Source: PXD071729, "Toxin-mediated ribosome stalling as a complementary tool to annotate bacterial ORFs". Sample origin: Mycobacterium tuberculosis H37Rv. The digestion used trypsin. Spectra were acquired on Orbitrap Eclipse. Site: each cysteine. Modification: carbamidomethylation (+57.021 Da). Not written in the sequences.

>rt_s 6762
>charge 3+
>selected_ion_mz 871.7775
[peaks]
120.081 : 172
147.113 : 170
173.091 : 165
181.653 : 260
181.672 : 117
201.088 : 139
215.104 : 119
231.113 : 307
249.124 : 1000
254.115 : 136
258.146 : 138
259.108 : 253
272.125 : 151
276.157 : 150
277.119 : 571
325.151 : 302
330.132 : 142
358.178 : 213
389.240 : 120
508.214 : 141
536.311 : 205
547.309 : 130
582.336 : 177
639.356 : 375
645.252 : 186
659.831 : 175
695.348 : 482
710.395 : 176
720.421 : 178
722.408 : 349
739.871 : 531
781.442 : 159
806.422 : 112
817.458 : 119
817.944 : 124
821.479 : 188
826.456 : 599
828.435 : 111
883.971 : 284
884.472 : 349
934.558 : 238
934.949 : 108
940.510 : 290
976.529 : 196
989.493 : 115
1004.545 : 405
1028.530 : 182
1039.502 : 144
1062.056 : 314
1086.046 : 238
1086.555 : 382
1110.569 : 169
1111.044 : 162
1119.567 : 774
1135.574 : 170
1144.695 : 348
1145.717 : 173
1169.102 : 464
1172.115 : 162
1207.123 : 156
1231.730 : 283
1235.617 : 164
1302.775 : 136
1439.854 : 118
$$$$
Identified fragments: 147.11 (y1); 276.16 (y2); 389.24 (y3); 536.31 (y4); 722.41 (y6); 821.48 (y7); 934.56 (y8); 1144.70 (y10); 1231.73 (y11); 1302.78 (y12); 720.42 (y13^2); 826.46 (y15^2); 883.97 (y16^2); 940.51 (y17^2); 1004.55 (y19^2); 1062.06 (y20^2); 1119.57 (y21^2); 1169.10 (y22^2); 277.12 (b2); 1039.50 (b20^2); 258.15 (y2-H2O); 817.46 (y15-H2O^2); 817.94 (y15-NH3^2); 1110.57 (y21-H2O^2); 1111.04 (y21-NH3^2); 259.11 (b2-H2O); 358.18 (b3-H2O); 645.25 (b6-H2O); 249.12 (a2); 215.10 (int VD); 330.13 (int VDD); 508.21 (int PDHAS); 120.08 (F immonium); 884.47 (y16^2 M+1)
Plausible peptides: {"EFVDDGAIDPDHASPLLVSVFLEK": "99%"}
Mods: none
Mass error: +3.7 ppm
Intensity explained: 61%
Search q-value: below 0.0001
Protein: Probable fatty acid synthase Fas (Fatty acid synthetase) (fas, P95029)
Taxon: Mycobacterium tuberculosis
Residues the ladder does not order: E1-F2, G6-A7, P10-D11, P15-L16, S19-V20